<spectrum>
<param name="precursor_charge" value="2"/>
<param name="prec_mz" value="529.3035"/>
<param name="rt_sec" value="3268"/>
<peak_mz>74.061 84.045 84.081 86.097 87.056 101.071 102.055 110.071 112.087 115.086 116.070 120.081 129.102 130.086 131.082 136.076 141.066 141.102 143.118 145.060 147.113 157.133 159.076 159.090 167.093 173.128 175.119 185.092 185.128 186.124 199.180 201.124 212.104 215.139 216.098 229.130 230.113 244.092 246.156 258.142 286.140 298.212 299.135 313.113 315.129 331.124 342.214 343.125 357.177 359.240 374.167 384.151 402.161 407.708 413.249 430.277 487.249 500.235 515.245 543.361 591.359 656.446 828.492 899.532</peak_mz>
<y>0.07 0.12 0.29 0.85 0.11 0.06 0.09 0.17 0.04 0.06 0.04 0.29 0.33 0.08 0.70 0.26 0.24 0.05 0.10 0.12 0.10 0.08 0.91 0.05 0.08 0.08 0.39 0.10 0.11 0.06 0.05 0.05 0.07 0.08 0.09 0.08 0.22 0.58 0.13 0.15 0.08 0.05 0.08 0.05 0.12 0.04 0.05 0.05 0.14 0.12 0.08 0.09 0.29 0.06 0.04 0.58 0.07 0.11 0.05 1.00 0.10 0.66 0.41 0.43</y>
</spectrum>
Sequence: SAAD[Carbamidomethyl]IIALAR
Est. probability: 90%
Not ruled out: none
Formula: C45H80N14O15
Calculated monoisotopic mass: 1056.5928 Da
Backbone bonds with an ion: 8 of 9
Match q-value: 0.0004
Source protein: Dihydropyrimidinase-related protein 1 (Crmp1, P97427)
Position in protein: 259-268
Taxon: Mus musculus
Residues the ladder does not order: S1-A2
Annotated peaks: immonium L/I at 86.097, immonium R-NH3 at 112.087, a2 at 131.082, b2-H2O at 141.066, int IA-CO at 157.133, b2 at 159.076, y1 at 175.119, int IA at 185.128, b3-H2O at 212.104, int AD[Carbamidomethyl]-CO at 216.098, y2-NH3 at 229.130, b3 at 230.113, int AD[Carbamidomethyl] at 244.092, y2 at 246.156, int D[Carbamidomethyl]I-CO at 258.142, int D[Carbamidomethyl]I at 286.140, int IIA at 298.212, int AAD[Carbamidomethyl] at 315.129, y3-NH3 at 342.214, int AD[Carbamidomethyl]I at 357.177, y3 at 359.240, a4 at 374.167, b4-H2O at 384.151, b4 at 402.161, y4-NH3 at 413.249, y4 at 430.277, a5 at 487.249, b5 at 515.245, y5 at 543.361, y6 at 656.446, y7 at 828.492, y8 at 899.532

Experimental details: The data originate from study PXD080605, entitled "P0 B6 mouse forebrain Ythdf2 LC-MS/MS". Source organism: Mus musculus. Sample details: strain: C57BL/6; material: forebrain; time: postnatal day 0; genotype: Mettl14 conditional knockout (Nestin-Cre); treatment: Ythdf2 antibody pull-down; extract: co-immunoprecipitation, in-gel digest. Enzymatic digestion was performed using trypsin. These are HCD spectra acquired on Q Exactive Plus.